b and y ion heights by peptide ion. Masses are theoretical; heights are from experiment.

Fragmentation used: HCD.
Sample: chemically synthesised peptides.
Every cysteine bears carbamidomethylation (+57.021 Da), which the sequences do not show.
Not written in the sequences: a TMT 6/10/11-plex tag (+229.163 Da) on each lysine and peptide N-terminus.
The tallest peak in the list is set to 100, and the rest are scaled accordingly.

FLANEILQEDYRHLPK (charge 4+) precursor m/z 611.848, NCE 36
BEGIN PEAKS
237.17 = 8.0 y2++
348.22 = 2.0 y6+++
376.28 = 25.0 y1+
377.24 = 7.0 b1+
440.29 = 3.0 y5++
473.33 = 68.0 y2+
490.32 = 22.0 b2+
509.95 = 2.0 y10+++
521.82 = 49.0 y6++
561.36 = 30.0 b3+
579.34 = 13.0 y7++
586.41 = 7.0 y3+
643.86 = 27.0 y8++
675.40 = 46.0 b4+
707.89 = 64.0 y9++
723.47 = 5.0 y4+
764.43 = 100.0 y10++
804.45 = 98.0 b5+
820.97 = 14.0 y11++
861.46 = 9.0 b12++
885.49 = 4.0 y12++
917.53 = 25.0 b6+
929.99 = 5.0 b13++
1030.61 = 7.0 b7+
END PEAKS

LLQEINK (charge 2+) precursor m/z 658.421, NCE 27
BEGIN PEAKS
343.25 = 100.0 b1+
376.28 = 37.5 y1+
456.34 = 62.5 b2+
490.32 = 39.1 y2+
584.40 = 29.7 b3+
603.40 = 31.2 y3+
713.44 = 29.7 b4+
732.45 = 20.3 y4+
826.52 = 10.9 b5+
860.50 = 23.4 y5+
973.59 = 21.9 y6+
END PEAKS

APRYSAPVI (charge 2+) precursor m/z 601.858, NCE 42
BEGIN PEAKS
132.10 = 15.0 y1+
231.17 = 28.0 y2+
301.21 = 80.0 b1+
328.22 = 37.0 y3+
359.22 = 9.0 b4++
398.26 = 4.0 b2+
399.26 = 5.0 y4+
402.73 = 41.0 b5++
403.23 = 18.0 y7++
438.25 = 40.0 b6++
486.29 = 5.0 y5+
486.78 = 100.0 b7++
536.31 = 24.0 b8++
554.36 = 6.0 b3+
649.36 = 2.0 y6+
804.46 = 11.0 b5+
805.46 = 8.0 y7+
875.49 = 22.0 b6+
902.51 = 25.0 y8+
972.55 = 3.0 b7+
1071.61 = 2.0 b8+
END PEAKS

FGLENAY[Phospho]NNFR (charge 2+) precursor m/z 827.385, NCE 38
BEGIN PEAKS
175.12 = 100.0 y1+
322.19 = 42.0 y2+
377.24 = 71.0 b1+
434.26 = 78.0 b2+
436.23 = 20.0 y3+
547.34 = 60.0 b3+
550.27 = 13.0 y4+
676.39 = 70.0 b4+
790.43 = 59.0 b5+
793.30 = 6.0 y5+
861.47 = 59.0 b6+
864.34 = 18.0 y6+
978.38 = 23.0 y7+
1104.50 = 14.0 b7+
1107.43 = 7.0 y8+
1218.54 = 13.0 b8+
1220.51 = 10.0 y9+
1277.53 = 26.0 y10+
1332.58 = 11.0 b9+
END PEAKS

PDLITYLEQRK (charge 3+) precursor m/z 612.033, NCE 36
BEGIN PEAKS
266.69 = 3.0 y2++
330.72 = 100.0 y3++
376.28 = 43.0 y1+
395.24 = 4.0 y4++
442.25 = 60.0 b2+
451.78 = 4.0 y5++
532.38 = 2.0 y2+
533.32 = 5.0 y6++
555.33 = 29.0 b3+
640.38 = 11.0 y8++
660.44 = 7.0 y3+
668.42 = 28.0 b4+
696.92 = 69.0 y9++
729.91 = 8.0 b10++
754.44 = 16.0 y10++
769.47 = 32.0 b5+
789.48 = 7.0 y4+
902.56 = 6.0 y5+
932.53 = 26.0 b6+
1045.61 = 13.0 b7+
1065.63 = 9.0 y6+
1166.67 = 19.0 y7+
1174.66 = 22.0 b8+
1279.76 = 8.0 y8+
1302.71 = 2.0 b9+
1392.84 = 1.0 y9+
1507.87 = 3.0 y10+
END PEAKS

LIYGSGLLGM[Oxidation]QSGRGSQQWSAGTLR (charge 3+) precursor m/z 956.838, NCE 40
BEGIN PEAKS
175.12 = 64.0 y1+
288.20 = 9.0 y2+
343.25 = 100.0 b1+
389.25 = 2.0 y3+
446.27 = 13.0 y4+
456.34 = 53.0 b2+
517.31 = 12.0 y5+
604.34 = 21.0 y6+
619.40 = 22.0 b3+
676.42 = 12.0 b4+
702.36 = 13.0 y13++
745.88 = 6.0 y14++
763.46 = 11.0 b5+
790.42 = 18.0 y7+
809.91 = 10.0 y15++
820.48 = 51.0 b6+
918.48 = 13.0 y8+
933.56 = 40.0 b7+
1103.67 = 10.0 b9+
1125.56 = 3.0 y22++
1133.57 = 8.0 y10+
1190.59 = 30.0 y11+
1291.16 = 8.0 b23++
END PEAKS

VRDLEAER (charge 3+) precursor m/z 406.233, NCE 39
BEGIN PEAKS
175.12 = 100.0 y1+
243.17 = 14.0 b2++
300.69 = 52.0 b3++
304.16 = 9.0 y2+
329.24 = 17.0 b1+
357.23 = 6.0 b4++
375.20 = 55.0 y3+
421.75 = 53.0 b5++
444.73 = 5.0 y7++
457.27 = 20.0 b6++
485.34 = 2.0 b2+
504.24 = 43.0 y4+
521.79 = 17.0 b7++
600.37 = 2.0 b3+
617.33 = 25.0 y5+
732.35 = 12.0 y6+
842.49 = 3.0 b5+
END PEAKS

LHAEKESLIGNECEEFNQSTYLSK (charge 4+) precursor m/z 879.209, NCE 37
BEGIN PEAKS
343.25 = 20.0 b1+
376.28 = 50.0 y1+
418.58 = 4.0 b7+++
456.27 = 6.0 b8+++
463.31 = 100.0 y2+
480.31 = 9.0 b2+
493.97 = 3.0 b9+++
519.33 = 6.0 b5++
550.99 = 5.0 b11+++
576.39 = 73.0 y3+
583.85 = 12.0 b6++
594.01 = 13.0 b12+++
627.37 = 22.0 b7++
647.35 = 7.0 b13+++
680.39 = 4.0 b4+
683.91 = 50.0 b8++
690.36 = 10.0 b14+++
733.38 = 9.0 b15+++
739.46 = 37.0 y4+
740.45 = 75.0 b9++
768.96 = 15.0 b10++
782.40 = 3.0 b16+++
820.41 = 4.0 b17+++
825.98 = 34.0 b11++
840.50 = 29.0 y5+
863.10 = 5.0 b18+++
890.50 = 39.0 b12++
927.53 = 27.0 y6+
970.52 = 11.0 b13++
1035.04 = 25.0 b14++
1055.59 = 7.0 y7+
1099.56 = 34.0 b15++
1169.64 = 4.0 y8+
1173.10 = 7.0 b16++
1230.12 = 4.0 b17++
END PEAKS